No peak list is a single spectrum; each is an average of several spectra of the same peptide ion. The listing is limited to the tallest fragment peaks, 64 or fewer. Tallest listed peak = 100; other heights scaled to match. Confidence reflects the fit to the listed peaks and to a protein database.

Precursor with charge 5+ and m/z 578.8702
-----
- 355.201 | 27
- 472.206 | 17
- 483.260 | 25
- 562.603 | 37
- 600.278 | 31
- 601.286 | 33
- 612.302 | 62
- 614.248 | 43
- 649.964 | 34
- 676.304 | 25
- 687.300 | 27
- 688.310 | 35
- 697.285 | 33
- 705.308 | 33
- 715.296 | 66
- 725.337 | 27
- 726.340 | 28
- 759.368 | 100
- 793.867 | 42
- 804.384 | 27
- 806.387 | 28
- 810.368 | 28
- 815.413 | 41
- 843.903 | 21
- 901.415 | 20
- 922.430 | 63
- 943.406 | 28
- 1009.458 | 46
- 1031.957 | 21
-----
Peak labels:
355.201  y_3
472.206  b_8^2
483.260  y_4
562.603  y_14^3
612.302  y_5
614.248  b_5
649.964  y_16^3
687.300  a_6
688.310  y_17^3
697.285  b_6-H2O
715.296  b_6
725.337  y_12^2
759.368  y_6
793.867  y_13^2
810.368  b_7-H2O
922.430  y_7
943.406  b_8
1009.458  y_8
1031.957  y_17^2
ID: SPYHETIDFDVHVGHFSYFEQHAK (0.99)
Modified residues: none | Molecular formula: C134H180N34O39 | Share of listed intensity explained: 73% | Bonds covered: 13 of 23

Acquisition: The biological source of the sample is Zea mays. Spectra were acquired by CID fragmentation.